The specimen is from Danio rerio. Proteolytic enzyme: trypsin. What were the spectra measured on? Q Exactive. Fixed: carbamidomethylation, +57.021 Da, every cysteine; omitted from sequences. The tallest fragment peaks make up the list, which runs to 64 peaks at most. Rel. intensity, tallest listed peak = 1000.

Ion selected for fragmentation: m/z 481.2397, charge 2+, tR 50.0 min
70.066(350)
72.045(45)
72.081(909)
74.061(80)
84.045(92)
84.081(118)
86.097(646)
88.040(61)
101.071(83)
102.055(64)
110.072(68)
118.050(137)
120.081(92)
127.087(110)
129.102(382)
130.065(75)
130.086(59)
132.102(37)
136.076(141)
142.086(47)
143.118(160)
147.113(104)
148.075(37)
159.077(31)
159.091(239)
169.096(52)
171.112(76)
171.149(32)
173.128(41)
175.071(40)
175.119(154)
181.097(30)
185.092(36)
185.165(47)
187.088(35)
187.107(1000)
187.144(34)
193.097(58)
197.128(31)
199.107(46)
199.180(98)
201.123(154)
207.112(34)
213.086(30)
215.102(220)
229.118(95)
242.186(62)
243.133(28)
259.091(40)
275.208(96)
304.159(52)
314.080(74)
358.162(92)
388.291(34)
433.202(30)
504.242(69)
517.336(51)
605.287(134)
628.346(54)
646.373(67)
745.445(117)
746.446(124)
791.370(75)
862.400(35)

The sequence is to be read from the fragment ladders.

The precursor ion at m/z 481.2397 carries charge 2+, so its neutral mass is 960.465 Da.

y-ion series, C-terminus onward, starting at 19.018 (water plus a proton):
y1 175.119: +156.101 = R
y2 304.159: +129.040 = E
y3 433.202: +129.043 = E
y4 504.242: +71.040 = A
y5 605.287: +101.045 = T
y6 791.370: +186.083 = W
y7 862.400: +71.030 = A
From the last y ion to the intact peptide (MH+): 99.07 = V

The spectrum matches VAWTAEER, whose calculated mass is 960.466 Da.

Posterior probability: 0.99
Assignments:
  72.08 V immonium
  74.06 T immonium
  84.05 E-H2O immonium
  102.06 E immonium
  143.12 a2
  159.09 W immonium
  171.11 b2
  175.12 y1
  304.16 y2
  433.20 y3
  504.24 y4
  605.29 y5
  791.37 y6
  862.40 y7